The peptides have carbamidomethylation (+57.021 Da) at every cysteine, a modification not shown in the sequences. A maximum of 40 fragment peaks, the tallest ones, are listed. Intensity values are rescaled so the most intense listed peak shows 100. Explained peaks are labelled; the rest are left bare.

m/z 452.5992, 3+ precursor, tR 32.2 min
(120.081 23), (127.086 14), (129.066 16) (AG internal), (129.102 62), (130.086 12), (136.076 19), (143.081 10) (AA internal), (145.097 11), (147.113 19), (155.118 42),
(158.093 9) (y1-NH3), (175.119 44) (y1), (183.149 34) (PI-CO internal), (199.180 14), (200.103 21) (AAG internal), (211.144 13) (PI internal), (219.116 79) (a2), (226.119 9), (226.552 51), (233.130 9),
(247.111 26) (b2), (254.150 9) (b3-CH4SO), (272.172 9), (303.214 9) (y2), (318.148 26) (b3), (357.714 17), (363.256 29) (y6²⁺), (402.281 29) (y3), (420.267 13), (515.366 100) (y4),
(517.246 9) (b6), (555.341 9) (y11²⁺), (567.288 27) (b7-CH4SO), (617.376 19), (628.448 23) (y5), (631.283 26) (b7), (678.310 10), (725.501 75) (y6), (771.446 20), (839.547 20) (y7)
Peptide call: M[Oxidation]VAAGANPILVKR
Estimated confidence: 99%
Mods: oxidation on M1 | Calculated mass: 1354.7755 Da | Share of listed intensity explained: 63% | Bond coverage: 9 of 12 | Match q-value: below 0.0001 | Taxon: Fervidobacterium pennivorans | Measured neutral mass: 1354.776 Da

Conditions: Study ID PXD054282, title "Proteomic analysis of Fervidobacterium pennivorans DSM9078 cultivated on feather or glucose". Sample species: Fervidobacterium pennivorans DSM 9078. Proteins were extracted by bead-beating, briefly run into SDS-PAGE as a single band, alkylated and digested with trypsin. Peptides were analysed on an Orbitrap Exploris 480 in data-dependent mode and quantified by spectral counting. Recorded for this sample: strain: DSM 9078; genome: CP003260. The digestion used trypsin. Spectrometer: Orbitrap Exploris 480.